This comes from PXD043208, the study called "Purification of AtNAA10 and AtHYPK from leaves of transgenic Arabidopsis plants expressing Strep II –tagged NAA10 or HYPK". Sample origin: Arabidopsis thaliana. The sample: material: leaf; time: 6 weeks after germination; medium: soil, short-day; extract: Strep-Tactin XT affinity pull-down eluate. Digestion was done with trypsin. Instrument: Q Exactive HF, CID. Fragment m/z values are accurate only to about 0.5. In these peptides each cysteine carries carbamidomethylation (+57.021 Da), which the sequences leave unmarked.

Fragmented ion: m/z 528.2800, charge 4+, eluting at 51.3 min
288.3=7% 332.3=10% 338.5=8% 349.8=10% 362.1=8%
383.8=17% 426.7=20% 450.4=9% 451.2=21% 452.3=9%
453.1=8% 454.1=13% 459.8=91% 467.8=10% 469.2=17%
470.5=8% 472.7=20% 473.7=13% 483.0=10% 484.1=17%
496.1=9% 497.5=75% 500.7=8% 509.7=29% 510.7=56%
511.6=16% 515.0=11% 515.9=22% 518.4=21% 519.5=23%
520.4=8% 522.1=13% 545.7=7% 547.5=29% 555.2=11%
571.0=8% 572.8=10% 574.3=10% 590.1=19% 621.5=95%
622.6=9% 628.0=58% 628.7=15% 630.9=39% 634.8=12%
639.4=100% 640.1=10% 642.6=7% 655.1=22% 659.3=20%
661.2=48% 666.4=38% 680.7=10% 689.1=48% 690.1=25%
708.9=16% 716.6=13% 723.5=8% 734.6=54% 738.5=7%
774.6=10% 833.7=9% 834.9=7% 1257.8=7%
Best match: NDIKSHVCWHVLGLLYR
How sure: 99%
Competing matches: none
Modifications: only the fixed ones
Chemical formula: C96H148N28O24S
Matched intensity: 49%
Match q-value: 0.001
Measured neutral mass: 2109.091 Da
Stretches of unproven order: I3-H6, C8-W9, G13-L14, L15-R17
Assignments: 639.4 b10++, 621.5 y5+, 459.8 b11+++, 497.5 b12+++, 628.0 y15+++, 734.6 y6+, 689.1 b11++, 666.4 y16+++, 547.5 y13+++ or y4-NH3+, 451.2 y3+, 659.3 y10++, 708.9 y11++, 833.7 y7+, 622.6 y5+ M+1, 452.3 y3+ M+1, 571.0 b9++